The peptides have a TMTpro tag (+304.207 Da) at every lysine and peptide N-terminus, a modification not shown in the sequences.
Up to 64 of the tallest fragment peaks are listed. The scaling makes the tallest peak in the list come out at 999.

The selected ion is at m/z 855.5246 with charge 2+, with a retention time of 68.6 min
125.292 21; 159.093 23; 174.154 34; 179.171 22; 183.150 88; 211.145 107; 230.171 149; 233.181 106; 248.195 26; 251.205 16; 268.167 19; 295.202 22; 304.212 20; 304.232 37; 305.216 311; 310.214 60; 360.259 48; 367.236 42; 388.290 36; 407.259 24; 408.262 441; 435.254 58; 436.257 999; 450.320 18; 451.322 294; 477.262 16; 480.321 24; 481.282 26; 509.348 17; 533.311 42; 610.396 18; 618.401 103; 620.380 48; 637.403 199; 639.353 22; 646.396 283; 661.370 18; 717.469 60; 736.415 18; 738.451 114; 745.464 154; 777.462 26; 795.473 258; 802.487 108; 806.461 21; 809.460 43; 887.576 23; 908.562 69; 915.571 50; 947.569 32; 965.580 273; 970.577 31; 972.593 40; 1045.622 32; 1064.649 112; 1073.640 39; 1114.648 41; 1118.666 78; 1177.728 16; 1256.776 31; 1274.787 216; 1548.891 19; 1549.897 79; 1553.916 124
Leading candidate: MPLVGLGTWK, probability 50%; alternatively MPIVGLGTWK, probability 50%
Precursor neutral mass: 1709.035 Da
Interpreted peaks, taking the likeliest candidate: immonium W (159.093), int. PL-CO (183.150), int. PL (211.145), intact tag (305.216), int. PLV (310.214), int. PLVG (367.236), a1 (408.262), b1 (436.257), y1 (451.322), int. PLVGL (480.321), b2 (533.311), a3 (618.401), y2-NH3 (620.380), y2 (637.403), b3 (646.396), a4 (717.469), y3 (738.451), b4 (745.464), y4-H2O (777.462), y4 (795.473), b5 (802.487), a6 (887.576), y5 (908.562), b6 (915.571), y6-H2O (947.569), y6 (965.580), b7 (972.593), y7 (1064.649), b8 (1073.640), y8 (1177.728), y9-H2O (1256.776), y9 (1274.787)

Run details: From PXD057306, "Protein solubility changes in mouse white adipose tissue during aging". Material from Mus musculus was analysed. The sample: run type: fraction series; material: white adipose tissue; fraction: basic pH reverse phase fraction 19. The protease used was trypsin. Mass spectrometer Q Exactive HF, fragmentation HCD.